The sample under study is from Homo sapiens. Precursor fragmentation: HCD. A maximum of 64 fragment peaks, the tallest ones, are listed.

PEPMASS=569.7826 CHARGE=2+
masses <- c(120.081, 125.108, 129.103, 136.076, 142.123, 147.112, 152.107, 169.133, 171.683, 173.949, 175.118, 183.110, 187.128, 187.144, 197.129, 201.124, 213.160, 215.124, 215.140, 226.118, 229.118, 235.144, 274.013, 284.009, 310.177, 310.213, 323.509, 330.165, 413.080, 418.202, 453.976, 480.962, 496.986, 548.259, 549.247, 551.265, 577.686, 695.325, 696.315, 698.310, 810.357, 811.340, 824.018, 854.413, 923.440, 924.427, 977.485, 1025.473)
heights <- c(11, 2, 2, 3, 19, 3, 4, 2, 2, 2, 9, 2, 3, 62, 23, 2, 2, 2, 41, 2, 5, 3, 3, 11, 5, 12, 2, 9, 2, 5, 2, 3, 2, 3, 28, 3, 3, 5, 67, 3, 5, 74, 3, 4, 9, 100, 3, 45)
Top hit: ITLDFMNQ[+0.9840]R
Probability correct: 0.75
Alternatives: ITLDFMN[+0.9840]QR, probability 0.20
Source protein: RNA 5'-monophosphate methyltransferase (BCDIN3D, Q7Z5W3)
Measured neutral mass: 1137.551 Da
Assignments (top candidate): 175.118 [y1+], 418.202 [y3+], 549.247 [y4+], 696.315 [y5+], 811.340 [y6+], 924.427 [y7+], 1025.473 [y8+], 215.140 [b2+], 197.129 [b2-H2O+], 310.213 [b3-H2O+], 187.144 [a2+], 201.124 [int LD-CO], 229.118 [int LD], 330.165 [int TLD], 120.081 [imm(F)]